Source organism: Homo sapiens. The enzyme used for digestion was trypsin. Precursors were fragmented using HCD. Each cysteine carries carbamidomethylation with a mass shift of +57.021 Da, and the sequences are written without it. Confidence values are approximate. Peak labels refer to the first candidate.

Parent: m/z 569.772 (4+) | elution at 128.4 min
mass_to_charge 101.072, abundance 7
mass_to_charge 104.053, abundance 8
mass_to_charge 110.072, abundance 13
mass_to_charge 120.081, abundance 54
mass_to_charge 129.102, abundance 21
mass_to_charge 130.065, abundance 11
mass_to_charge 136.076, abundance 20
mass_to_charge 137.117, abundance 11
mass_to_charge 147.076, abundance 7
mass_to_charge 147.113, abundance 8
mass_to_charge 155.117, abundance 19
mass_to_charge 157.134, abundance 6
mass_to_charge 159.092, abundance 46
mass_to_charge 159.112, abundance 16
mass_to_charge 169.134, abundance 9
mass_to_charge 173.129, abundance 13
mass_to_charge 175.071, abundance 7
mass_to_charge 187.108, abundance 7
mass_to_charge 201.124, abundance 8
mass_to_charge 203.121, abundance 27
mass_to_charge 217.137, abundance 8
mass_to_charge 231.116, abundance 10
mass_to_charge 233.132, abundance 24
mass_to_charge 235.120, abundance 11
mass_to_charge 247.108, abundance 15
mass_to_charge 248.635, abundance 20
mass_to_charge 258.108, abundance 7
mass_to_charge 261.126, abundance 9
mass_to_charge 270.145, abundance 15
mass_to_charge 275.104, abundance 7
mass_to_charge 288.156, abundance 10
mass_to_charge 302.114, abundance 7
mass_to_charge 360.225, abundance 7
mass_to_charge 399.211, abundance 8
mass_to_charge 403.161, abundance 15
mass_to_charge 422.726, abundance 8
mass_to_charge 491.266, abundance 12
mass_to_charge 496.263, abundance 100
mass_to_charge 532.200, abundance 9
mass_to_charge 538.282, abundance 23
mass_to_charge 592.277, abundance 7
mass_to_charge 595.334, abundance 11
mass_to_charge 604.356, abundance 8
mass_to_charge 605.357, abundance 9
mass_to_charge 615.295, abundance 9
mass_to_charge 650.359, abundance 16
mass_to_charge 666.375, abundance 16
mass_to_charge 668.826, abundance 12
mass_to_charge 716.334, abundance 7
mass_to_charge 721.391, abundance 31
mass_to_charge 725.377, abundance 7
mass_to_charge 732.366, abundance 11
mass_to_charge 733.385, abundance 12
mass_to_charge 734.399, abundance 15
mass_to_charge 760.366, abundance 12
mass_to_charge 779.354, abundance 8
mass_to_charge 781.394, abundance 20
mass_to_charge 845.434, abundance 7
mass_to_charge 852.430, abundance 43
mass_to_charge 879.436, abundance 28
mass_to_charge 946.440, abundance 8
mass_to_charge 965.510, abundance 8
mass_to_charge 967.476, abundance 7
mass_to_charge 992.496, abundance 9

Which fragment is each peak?
399.211 is y3 +HSR; 496.263 is y4 +P; 248.635 is y4++; 595.334 is y5 +V; 666.375 is y6 +A; 781.394 is y7 +D; 967.476 is y8 +W; 592.277 is y10++ +TD; 231.116 is b2 +VM; 760.366 is b7; 946.440 is b8 +W; 203.121 is a2; 732.366 is a7; 403.161 is internal TDW; 101.072 is Q immonium; 104.053 is M immonium; 110.072 is H immonium; 120.081 is F immonium; 159.092 is W immonium

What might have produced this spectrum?
1. VMTKDGQWFTDWDAVPHSR, probability 99%